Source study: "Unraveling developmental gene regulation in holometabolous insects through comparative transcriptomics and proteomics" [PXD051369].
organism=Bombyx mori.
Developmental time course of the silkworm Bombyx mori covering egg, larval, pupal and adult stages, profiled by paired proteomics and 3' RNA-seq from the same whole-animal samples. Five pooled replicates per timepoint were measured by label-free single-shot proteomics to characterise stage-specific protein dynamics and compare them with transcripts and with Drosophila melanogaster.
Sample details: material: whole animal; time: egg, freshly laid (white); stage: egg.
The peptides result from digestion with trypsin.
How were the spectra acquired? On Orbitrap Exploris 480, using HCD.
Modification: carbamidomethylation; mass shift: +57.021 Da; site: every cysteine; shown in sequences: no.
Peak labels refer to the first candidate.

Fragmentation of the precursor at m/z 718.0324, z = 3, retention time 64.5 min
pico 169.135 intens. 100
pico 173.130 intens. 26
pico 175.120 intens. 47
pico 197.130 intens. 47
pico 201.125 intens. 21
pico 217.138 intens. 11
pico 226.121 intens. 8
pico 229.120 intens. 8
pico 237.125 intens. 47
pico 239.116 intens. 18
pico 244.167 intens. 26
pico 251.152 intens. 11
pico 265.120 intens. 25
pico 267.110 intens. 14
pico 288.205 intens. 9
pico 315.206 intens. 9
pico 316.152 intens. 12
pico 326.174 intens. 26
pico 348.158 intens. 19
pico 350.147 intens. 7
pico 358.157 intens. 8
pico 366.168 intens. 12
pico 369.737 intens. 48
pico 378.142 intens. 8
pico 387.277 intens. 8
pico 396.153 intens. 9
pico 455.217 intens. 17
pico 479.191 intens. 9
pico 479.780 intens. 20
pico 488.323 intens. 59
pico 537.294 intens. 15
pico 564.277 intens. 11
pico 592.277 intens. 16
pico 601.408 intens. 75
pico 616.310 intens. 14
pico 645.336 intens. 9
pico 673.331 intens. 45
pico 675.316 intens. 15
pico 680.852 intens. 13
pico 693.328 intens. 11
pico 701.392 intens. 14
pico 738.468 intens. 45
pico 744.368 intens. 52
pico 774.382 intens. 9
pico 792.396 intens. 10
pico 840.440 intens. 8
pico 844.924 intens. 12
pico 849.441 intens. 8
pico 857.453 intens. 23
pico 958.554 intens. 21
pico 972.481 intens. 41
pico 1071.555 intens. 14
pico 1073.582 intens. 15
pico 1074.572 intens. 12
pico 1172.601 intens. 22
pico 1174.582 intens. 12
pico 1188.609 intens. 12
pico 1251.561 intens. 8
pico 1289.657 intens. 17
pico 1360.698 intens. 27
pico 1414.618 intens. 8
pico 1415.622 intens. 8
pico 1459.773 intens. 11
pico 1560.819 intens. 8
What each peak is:
169.135,a2
173.130,int TV-28
175.120,y1
197.130,b2
201.125,int TV
229.120,int VE
239.116,int HT
251.152,int HL
267.110,int EH
288.205,y2
326.174,b3
369.737,y6^2
378.142,int EEH-18
387.277,y3
396.153,int EEH
455.217,b4
479.780,y8^2
488.323,y4
537.294,y9^2
592.277,b5
601.408,y5
645.336,y11^2
675.316,b6-18
680.852,y12^2
693.328,b6
738.468,y6
774.382,b7-18
792.396,b7
840.440,y15-18^2
849.441,y15^2
958.554,y8
1073.582,y9
1188.609,y10
1251.561,b12
1289.657,y11
1360.698,y12
1414.618,b13
1415.622,b13 iso1
1459.773,y13
1560.819,y14
Putative peptide: PVEEHTVATDDGYHLTVLR (prob. 99%)
Molecular formula: C94H146N26O32
Calculated monoisotopic mass: 2151.0596 Da
Precursor mass error: +7.3 ppm
Intensity explained: 65%
Bond coverage: 17 of 18
Source protein: Egg-specific protein (693022, Q17219)
Protein positions: 202-220
Cleavage: one end was not made by the enzyme